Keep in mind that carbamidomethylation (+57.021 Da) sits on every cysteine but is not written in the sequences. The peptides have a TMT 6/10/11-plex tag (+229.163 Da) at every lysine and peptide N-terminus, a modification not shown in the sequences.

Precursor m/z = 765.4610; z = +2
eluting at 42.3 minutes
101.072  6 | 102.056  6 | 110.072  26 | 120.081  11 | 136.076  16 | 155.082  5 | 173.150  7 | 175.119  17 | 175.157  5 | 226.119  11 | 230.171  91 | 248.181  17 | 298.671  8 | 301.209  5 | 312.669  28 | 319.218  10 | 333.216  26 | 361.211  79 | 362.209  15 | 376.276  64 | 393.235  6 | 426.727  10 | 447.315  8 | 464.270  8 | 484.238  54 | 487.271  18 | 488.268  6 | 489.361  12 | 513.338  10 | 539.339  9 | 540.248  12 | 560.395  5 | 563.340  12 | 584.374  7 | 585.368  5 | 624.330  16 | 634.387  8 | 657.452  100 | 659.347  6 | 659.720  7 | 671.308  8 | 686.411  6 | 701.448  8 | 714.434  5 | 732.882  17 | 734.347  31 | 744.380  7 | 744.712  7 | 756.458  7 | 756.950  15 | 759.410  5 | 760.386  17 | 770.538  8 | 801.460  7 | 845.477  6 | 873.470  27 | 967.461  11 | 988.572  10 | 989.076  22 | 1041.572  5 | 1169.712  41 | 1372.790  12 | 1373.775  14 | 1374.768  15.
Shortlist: {"MPNSTIPALK": "firm"}
PTMs: only the fixed ones | Formula: C63[13C]8H122N14[15N]2O18S | Theoretical neutral mass: 1528.9053 Da | Precursor mass error: +1.4 ppm | Bonds covered: 7 of 9 | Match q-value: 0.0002 | Protein match: Lysophospholipid acyltransferase 5 (Lpcat3, Q5FVN0) | Species: Rattus norvegicus | Neutral mass: 1528.907 Da
Marked peaks:
101.072  6 "unassigned" | 102.056  6 "unassigned" | 110.072  26 "unassigned" | 120.081  11 "unassigned" | 136.076  16 "unassigned" | 155.082  5 "unassigned" | 173.150  7 "unassigned" | 175.119  17 "unassigned" | 175.157  5 "unassigned" | 226.119  11 "unassigned" | 230.171  91 "intact tag" | 248.181  17 "unassigned" | 298.671  8 "unassigned" | 301.209  5 "unassigned" | 312.669  28 "unassigned" | 319.218  10 "unassigned" | 333.216  26 "a1" | 361.211  79 "b1" | 362.209  15 "unassigned" | 376.276  64 "y1" | 393.235  6 "unassigned" | 426.727  10 "unassigned" | 447.315  8 "unassigned" | 464.270  8 "unassigned" | 484.238  54 "unassigned" | 487.271  18 "unassigned" | 488.268  6 "unassigned" | 489.361  12 "y2" | 513.338  10 "unassigned" | 539.339  9 "unassigned" | 540.248  12 "unassigned" | 560.395  5 "y3" | 563.340  12 "unassigned" | 584.374  7 "unassigned" | 585.368  5 "y9^2" | 624.330  16 "unassigned" | 634.387  8 "unassigned" | 657.452  100 "y4" | 659.347  6 "b4" | 659.720  7 "unassigned" | 671.308  8 "unassigned" | 686.411  6 "unassigned" | 701.448  8 "unassigned" | 714.434  5 "unassigned" | 732.882  17 "unassigned" | 734.347  31 "unassigned" | 744.380  7 "unassigned" | 744.712  7 "unassigned" | 756.458  7 "p-H2O^2" | 756.950  15 "p-NH3^2" | 759.410  5 "unassigned" | 760.386  17 "b5" | 770.538  8 "y5" | 801.460  7 "unassigned" | 845.477  6 "a6" | 873.470  27 "b6" | 967.461  11 "unassigned" | 988.572  10 "unassigned" | 989.076  22 "unassigned" | 1041.572  5 "b8" | 1169.712  41 "y9" | 1372.790  12 "unassigned" | 1373.775  14 "unassigned" | 1374.768  15 "unassigned".

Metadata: The sample comes from Rattus norvegicus. Experimental condition: material: adenohypophysis; multiplexed conditions: negative control and GnRH (gonadorelin) treated. For digestion, trypsin was used. Mass spectrometer: Q Exactive HF. Fragmentation method: HCD.